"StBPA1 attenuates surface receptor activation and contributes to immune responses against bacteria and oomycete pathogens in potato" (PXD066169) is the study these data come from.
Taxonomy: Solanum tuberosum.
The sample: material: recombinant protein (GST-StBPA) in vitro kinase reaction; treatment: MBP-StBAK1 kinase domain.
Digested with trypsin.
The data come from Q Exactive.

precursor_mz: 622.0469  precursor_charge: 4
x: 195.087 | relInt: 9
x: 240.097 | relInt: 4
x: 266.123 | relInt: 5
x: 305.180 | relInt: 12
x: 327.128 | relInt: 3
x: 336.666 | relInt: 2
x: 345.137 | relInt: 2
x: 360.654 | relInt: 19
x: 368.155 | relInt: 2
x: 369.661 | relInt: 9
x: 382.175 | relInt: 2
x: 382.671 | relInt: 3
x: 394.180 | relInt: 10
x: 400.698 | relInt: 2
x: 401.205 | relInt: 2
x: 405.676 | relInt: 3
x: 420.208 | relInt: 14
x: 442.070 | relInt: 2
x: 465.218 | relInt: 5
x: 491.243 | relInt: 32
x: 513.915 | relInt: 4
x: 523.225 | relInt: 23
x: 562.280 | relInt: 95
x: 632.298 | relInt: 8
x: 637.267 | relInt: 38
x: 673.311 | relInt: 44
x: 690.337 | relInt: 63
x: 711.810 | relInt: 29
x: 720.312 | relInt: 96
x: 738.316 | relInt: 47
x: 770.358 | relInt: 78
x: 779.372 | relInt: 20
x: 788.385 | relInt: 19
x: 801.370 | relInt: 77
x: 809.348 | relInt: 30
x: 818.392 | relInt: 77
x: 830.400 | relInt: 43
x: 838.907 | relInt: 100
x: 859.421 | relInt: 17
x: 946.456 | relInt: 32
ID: GHAQENTATSSK[Carbamidomethyl]GNVQQQAADSAK [65%]
Neutral mass: 2484.158 Da
Peak identities: {"y16++": 838.907, "b7-H2O": 720.312, "y6": 562.280, "b15++": 770.358, "y8-NH3": 801.370, "y8": 818.392, "y7": 690.337, "b7": 738.316, "y7-NH3": 673.311, "y16-NH3++": 830.400, "b6": 637.267, "y5": 491.243, "y9": 946.456, "b8": 809.348, "b14-H2O++": 711.810, "b5": 523.225, "y15-H2O++": 779.372, "b7-H2O++": 360.654, "y15++": 788.385, "y4": 420.208, "y3": 305.180, "b4": 394.180, "b7++": 369.661, "b2": 195.087, "b3": 266.123, "y9-NH3++": 465.218, "ENT-H2O internal": 327.128, "ENT internal": 345.137, "y8-H2O++": 400.698, "y7-H2O++": 336.666}